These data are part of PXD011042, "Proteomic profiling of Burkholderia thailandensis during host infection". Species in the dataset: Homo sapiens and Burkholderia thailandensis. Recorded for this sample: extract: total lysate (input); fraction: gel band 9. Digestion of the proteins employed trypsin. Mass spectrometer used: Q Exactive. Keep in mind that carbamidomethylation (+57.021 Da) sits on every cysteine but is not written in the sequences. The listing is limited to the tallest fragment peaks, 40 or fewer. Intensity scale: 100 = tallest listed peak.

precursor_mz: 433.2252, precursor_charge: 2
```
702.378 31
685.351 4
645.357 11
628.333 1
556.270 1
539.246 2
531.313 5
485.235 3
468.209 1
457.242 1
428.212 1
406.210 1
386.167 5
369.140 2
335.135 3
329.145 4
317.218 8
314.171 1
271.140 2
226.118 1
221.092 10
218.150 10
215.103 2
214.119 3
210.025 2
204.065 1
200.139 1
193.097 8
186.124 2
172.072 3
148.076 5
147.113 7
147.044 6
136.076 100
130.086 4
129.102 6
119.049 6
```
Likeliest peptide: YGNVDVAK
Confidence in the match: 0.99
PTMs: none | Chemical formula: C38H60N10O13 | Explained intensity: 88% | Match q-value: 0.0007 | Species: Burkholderia thailandensis | Precursor neutral mass: 864.436 Da | Residues whose order the peaks leave open: V4-D5
Fragment ions:
129.102: y1-H2O
130.086: y1-NH3
136.076: imm Y
147.113: y1
172.072: int. GN
186.124: int. NV-CO
193.097: a2
200.139: y2-H2O
214.119: int. NV
215.103: int. VD
218.150: y2
221.092: b2
271.140: int. GNV
314.171: int. VDV
317.218: y3
329.145: int. NVD
335.135: b3
386.167: int. GNVD
428.212: int. NVDV
531.313: y5
628.333: y6-NH3
645.357: y6
685.351: y7-NH3
702.378: y7